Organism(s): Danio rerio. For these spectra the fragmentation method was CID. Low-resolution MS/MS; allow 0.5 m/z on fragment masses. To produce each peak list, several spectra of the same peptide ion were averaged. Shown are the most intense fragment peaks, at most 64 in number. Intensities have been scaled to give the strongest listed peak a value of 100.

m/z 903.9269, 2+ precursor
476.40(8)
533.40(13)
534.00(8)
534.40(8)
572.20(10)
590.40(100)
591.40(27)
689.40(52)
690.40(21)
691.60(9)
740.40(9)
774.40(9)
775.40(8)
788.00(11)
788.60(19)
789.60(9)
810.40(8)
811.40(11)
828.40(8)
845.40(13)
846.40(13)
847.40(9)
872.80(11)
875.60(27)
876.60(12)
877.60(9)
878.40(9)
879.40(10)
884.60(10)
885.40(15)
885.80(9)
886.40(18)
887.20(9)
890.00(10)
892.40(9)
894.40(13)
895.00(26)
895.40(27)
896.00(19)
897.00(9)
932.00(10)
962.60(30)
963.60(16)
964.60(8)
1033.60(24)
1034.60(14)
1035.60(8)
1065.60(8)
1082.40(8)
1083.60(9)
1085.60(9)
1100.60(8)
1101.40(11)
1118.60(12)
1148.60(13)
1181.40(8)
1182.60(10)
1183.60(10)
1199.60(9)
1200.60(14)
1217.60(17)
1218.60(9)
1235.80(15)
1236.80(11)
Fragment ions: y4 at 476.40, y5 at 533.40, y6 at 590.40, y7 at 689.40, y8 at 788.60, y9 at 875.60, y10 at 962.60, y11 at 1033.60, y12 at 1148.60, y13 at 1235.80, b5 at 572.20, b7 at 774.40, b8 at 845.40, b11 at 1118.60, b12 at 1217.60, b8-NH3 at 828.40, b12-H2O at 1199.60, b12-NH3 at 1200.60, p-H2O++ at 895.00, y6 13C at 591.40, y7 13C at 690.40, y8 13C at 789.60, y9 13C at 876.60, y10 13C at 963.60, y11 13C at 1034.60, b12 13C at 1218.60, y13 13C at 1236.80
Putative IDs:
1) LNDNDSDASSVVGGTVTR (99%)
Mods: none
Cleavages seen: 10 of 17
Residues whose order the peaks leave open: L1-D5, T15-R18